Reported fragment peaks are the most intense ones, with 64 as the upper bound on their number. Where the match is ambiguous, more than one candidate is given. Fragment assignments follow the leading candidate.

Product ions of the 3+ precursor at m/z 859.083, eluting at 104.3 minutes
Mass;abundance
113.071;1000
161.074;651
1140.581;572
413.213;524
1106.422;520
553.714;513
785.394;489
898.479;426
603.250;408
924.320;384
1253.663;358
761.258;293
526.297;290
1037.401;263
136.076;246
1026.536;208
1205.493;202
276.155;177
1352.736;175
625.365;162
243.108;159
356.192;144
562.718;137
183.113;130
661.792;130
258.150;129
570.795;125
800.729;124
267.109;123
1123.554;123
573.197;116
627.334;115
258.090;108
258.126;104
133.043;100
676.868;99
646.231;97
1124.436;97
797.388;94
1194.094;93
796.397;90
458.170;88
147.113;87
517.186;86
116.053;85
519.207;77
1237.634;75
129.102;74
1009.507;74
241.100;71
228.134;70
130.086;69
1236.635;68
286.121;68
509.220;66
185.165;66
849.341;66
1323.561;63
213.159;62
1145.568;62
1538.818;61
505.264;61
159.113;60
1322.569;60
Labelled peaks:
  147.11 y1 +K
  276.16 y2 +E
  413.21 y3 +H
  526.30 y4 +L
  625.37 y5 +V
  785.39 y6 +C(cam)
  898.48 y7 +L
  1026.54 y8 +Q
  1140.58 y9 +N
  570.80 y9++
  1253.66 y10 +L
  627.33 y10++
  1352.74 y11 +V
  676.87 y11++
  1145.57 y19++
  1194.09 y20++ +P
  796.40 y20+++
  286.12 b2 +(cam)-MP
  517.19 b4 +C(cam)A
  646.23 b5 +E
  761.26 b6 +D
  924.32 b7 +Y
  1037.40 b8 +L
  1124.44 b9 +S
  1322.57 b11 +VV
  129.10 y1-H2O
  130.09 y1-NH3
  1009.51 y8-NH3
  505.26 y8-NH3++
  1123.55 y9-NH3
  1236.64 y10-NH3
  1106.42 b9-H2O
  1205.49 b10-H2O
  161.07 a1
  258.13 a2
  185.17 internal-VL-CO
  213.16 internal-VL
  228.13 internal-LN
  243.11 internal-NQ
  258.09 internal-PC(cam)
  267.11 internal-HE
  356.19 internal-LNQ
  458.17 internal-PC(cam)AE
  573.20 internal-PC(cam)AED
  133.04 Imm-C(cam)
  136.08 Imm-Y
  1237.63 y10-NH3 isotope
  1323.56 b11 isotope
Match: (cam)-MPC(cam)AEDYLSVVLNQLC(cam)VLHEK
P(correct): 0.65
Also possible: M(cam)PC(cam)AEDYLSVVLNQLC(cam)VLHEK [0.25]
Localization is not certain.

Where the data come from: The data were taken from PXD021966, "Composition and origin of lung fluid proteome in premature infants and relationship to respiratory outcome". This sample is of Homo sapiens origin. Global proteomics of tracheal aspirate and plasma from intubated extremely premature infants with lung injury, to find the composition and origin of lung fluid proteins and candidate biomarkers of later respiratory outcome. This deposit contains tracheal aspirate and plasma runs from different infants. Recorded for this sample: material: blood plasma; clinical group: intubated premature infant with lung injury. Proteins were subjected to digestion with trypsin. The spectra come from Q Exactive, and fragmentation was by HCD.